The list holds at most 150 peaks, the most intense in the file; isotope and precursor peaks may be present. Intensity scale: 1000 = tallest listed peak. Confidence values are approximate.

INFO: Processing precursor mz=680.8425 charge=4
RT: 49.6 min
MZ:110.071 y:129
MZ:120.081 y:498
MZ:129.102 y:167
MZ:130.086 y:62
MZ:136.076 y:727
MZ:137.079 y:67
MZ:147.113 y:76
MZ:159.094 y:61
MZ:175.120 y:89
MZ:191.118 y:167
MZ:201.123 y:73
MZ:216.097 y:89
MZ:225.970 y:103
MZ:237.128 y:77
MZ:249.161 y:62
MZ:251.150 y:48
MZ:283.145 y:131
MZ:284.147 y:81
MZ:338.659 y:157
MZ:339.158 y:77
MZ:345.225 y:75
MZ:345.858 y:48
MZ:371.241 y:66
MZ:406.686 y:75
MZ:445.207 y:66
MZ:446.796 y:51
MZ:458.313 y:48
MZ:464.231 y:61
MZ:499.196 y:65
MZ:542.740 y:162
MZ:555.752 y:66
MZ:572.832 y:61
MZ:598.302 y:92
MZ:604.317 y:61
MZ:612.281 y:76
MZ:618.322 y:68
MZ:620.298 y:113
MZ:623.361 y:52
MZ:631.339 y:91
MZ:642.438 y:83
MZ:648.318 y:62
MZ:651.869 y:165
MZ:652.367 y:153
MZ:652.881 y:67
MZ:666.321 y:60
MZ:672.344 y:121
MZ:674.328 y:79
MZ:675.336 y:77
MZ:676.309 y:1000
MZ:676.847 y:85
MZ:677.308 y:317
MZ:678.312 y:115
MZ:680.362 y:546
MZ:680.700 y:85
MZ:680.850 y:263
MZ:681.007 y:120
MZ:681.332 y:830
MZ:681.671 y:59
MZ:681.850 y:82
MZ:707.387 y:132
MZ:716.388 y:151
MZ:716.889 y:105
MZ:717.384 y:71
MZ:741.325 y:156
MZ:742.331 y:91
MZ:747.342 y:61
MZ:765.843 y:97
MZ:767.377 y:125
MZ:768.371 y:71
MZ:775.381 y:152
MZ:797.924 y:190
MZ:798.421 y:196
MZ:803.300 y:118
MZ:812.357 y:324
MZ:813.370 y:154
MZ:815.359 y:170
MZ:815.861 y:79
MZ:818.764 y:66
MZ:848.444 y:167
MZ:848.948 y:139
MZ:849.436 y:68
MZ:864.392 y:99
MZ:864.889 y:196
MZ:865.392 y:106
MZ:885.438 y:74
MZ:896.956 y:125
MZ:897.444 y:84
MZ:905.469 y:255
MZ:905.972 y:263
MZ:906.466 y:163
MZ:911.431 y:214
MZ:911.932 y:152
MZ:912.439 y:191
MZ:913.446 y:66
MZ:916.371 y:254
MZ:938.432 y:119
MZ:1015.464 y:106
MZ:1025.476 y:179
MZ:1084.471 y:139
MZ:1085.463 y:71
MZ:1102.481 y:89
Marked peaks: 175.120 (y1); 345.225 (y3); 458.313 (y4); 642.438 (y6); 446.796 (y8^2+); 572.832 (y10^2+); 623.361 (y11^2+); 651.869 (y12^2+); 716.388 (y13^2+); 797.924 (y14^2+); 848.444 (y15^2+); 905.469 (y16^2+); 499.196 (b4); 612.281 (b5); 741.325 (b6); 812.357 (b7); 406.686 (b7^2+); 911.431 (b8); 1025.476 (b9); 707.387 (y13-H2O^2+); 896.956 (y16-NH3^2+); 110.071 (imm. H); 136.076 (imm. Y); 137.079 (imm. Y M+1); 652.367 (y12^2+ M+1); 716.889 (y13^2+ M+1); 717.384 (y13^2+ M+2); 742.331 (b6 M+1); 798.421 (y14^2+ M+1); 848.948 (y15^2+ M+1); 905.972 (y16^2+ M+1); 906.466 (y16^2+ M+2); 912.439 (b8 M+1); 913.446 (b8 M+2)
Likeliest peptide: HVM(ox)N(deam)LEAVNTYEGTHDIHALILGR (prob. 0.95)
Modified residues: oxidation on M3 and deamidation on N4; Molecular formula: C118H186N34O38S; Calculated mass: 2719.3388 Da; Error: +0.8 ppm; Intensity explained: 35%; Backbone bonds with an ion: 16 of 23; Order not fixed by the main ion series: H1-N4, H15-D16, I17-H18, A19-L20, L22-G23

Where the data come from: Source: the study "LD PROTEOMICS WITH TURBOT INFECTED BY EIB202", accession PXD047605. Origin (species): Scophthalmus maximus. Sample details: material: liver lipid droplets; time: 48 hours post-injection; treatment: PBS injection (control). Proteins were subjected to digestion with trypsin. MS instrument: Q Exactive HF | fragmentation: HCD.